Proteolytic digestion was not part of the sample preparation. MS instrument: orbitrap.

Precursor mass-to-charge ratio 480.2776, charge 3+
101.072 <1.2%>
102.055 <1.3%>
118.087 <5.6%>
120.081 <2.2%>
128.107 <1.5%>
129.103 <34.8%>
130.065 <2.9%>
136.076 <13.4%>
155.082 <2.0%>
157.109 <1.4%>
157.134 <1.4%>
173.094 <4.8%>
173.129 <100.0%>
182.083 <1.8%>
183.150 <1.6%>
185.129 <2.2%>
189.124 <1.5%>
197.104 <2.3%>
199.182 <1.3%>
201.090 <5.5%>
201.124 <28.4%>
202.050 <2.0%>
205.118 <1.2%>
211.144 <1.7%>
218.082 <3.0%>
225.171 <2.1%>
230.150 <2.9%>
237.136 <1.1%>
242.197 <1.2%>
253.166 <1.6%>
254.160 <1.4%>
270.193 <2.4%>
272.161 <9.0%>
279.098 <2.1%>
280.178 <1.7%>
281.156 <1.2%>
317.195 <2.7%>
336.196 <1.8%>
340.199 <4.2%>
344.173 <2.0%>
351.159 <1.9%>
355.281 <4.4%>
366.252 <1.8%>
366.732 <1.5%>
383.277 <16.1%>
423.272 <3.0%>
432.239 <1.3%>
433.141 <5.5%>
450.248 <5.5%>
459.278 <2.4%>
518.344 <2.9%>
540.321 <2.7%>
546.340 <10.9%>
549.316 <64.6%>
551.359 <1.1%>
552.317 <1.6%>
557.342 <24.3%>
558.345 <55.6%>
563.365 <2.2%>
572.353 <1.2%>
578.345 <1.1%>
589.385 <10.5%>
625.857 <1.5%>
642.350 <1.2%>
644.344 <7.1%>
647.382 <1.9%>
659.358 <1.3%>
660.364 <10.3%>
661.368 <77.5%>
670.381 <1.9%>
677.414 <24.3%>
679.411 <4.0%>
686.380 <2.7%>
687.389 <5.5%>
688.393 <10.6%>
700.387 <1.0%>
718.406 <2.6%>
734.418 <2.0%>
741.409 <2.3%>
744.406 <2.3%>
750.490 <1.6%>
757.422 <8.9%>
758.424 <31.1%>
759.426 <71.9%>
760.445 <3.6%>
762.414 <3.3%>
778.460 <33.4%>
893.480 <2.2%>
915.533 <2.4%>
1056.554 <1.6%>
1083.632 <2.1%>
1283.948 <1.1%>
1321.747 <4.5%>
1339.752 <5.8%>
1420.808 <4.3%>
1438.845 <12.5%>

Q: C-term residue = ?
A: V (valine).

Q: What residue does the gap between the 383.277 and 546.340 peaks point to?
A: The gap amounts to 163.063; the matching residue is tyrosine (Y) at residue mass 163.063.

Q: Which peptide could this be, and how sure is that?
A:
#1 RLIYDTKGRFAV: 99%

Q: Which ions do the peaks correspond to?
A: 118.09 -> y1; 120.08 -> imm(F); 136.08 -> imm(Y); 189.12 -> y2; 242.20 -> a2; 253.17 -> b2-NH3; 270.19 -> b2; 336.20 -> y3; 355.28 -> a3; 366.25 -> b3-NH3; 383.28 -> b3; 432.24 -> internal GRFA; 518.34 -> a4; 546.34 -> b4; 549.32 -> y5; 552.32 -> b9++; 625.86 -> b10++; 644.34 -> b5-NH3; 661.37 -> b5; 677.41 -> y6; 734.42 -> a6; 744.41 -> b6-H2O; 760.45 -> y7-H2O; 762.41 -> b6; 778.46 -> y7; 893.48 -> y8; 1056.55 -> y9; 1321.75 -> b11